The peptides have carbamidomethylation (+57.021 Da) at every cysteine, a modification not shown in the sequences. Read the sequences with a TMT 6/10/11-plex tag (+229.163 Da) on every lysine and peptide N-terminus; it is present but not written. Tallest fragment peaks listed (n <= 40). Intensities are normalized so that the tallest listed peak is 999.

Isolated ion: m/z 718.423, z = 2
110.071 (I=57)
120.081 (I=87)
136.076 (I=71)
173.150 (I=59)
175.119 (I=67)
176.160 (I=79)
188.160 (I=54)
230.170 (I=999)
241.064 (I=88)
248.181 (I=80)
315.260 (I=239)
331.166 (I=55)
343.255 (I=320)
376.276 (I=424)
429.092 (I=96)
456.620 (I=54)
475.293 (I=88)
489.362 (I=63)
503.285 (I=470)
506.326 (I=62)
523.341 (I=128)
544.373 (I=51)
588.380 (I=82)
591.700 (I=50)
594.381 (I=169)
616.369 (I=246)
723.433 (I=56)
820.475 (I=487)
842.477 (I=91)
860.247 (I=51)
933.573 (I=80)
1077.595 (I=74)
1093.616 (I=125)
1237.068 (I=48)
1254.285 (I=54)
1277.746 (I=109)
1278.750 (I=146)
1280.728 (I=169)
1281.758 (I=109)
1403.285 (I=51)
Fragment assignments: y1 +K 376.276, y2 +F 523.341, y3 +A 594.381, y5 +PE 820.475, b1 +I 343.255, b2 +C 503.285, b3 +L 616.369, a1 315.260, a2 475.293, a3 588.380, imm F 120.081, tag ion 230.170
Proposed sequence: ICLPEAFK, confident, 99%
Modified residues: only the fixed ones
Chemical formula: C61[13C]8H112N12[15N]2O16S
Calculated mass: 1434.8311 Da
Intensity explained: 64%
Cleavages seen: 6 of 7
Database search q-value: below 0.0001

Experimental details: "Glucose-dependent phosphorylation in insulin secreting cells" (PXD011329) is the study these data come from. The sample analysed here came from Rattus norvegicus. The sample: strain: INS-1E; material: cell lysate; medium: Krebs-Ringer bicarbonate HEPES buffer; multiplexed conditions: high glucose 16.7 mM and low glucose 2.5 mM at 5, 30 and 60 min. Protein digestion was performed with trypsin. Measured on LTQ Orbitrap Elite.